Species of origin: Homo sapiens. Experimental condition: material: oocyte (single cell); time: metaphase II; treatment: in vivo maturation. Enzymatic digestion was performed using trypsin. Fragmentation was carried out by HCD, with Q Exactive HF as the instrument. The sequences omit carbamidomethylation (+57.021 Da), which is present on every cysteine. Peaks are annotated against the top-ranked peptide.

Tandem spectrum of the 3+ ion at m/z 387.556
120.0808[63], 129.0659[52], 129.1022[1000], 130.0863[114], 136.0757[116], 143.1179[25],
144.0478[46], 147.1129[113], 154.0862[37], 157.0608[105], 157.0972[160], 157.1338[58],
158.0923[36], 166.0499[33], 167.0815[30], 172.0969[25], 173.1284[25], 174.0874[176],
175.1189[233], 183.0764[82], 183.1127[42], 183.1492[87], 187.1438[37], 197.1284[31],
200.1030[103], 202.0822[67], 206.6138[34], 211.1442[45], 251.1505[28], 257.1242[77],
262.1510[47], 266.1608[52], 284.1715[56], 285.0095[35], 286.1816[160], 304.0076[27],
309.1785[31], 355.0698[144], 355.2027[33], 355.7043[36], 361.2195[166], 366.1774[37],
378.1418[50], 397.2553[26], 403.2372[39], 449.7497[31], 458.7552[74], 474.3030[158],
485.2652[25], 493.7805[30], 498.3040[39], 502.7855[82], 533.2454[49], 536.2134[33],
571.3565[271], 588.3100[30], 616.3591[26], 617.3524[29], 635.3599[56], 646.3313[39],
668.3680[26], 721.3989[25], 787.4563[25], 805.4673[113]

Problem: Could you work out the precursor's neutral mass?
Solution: 1159.646 Da, where the mass equals 3 times (m/z − 1.00728).

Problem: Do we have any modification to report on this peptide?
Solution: No reportable modification.

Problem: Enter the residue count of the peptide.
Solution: Number of residues: 11.

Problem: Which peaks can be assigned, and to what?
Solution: 147.1129 is y1 +K, 284.1715 is y2 +H, 397.2553 is y3 +L, 498.3040 is y4 +T, 635.3599 is y5 +H, 805.4673 is y7 +GL, 403.2372 is y7^2+, 502.7855 is y9^2+ +AQ, 157.0972 is b2 +GV, 130.0863 is y1-NH3, 266.1608 is y2-H2O, 617.3524 is y5-H2O, 309.1785 is y5-H2O^2+, 787.4563 is y7-H2O, 458.7552 is y8-NH3^2+, 493.7805 is y9-H2O^2+, 646.3313 is b7-NH3, 129.1022 is a2, 257.1242 is int AQG

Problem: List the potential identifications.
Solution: GVAQGLHTLHK
Confidence in the match: 99%

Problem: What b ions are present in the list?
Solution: b2.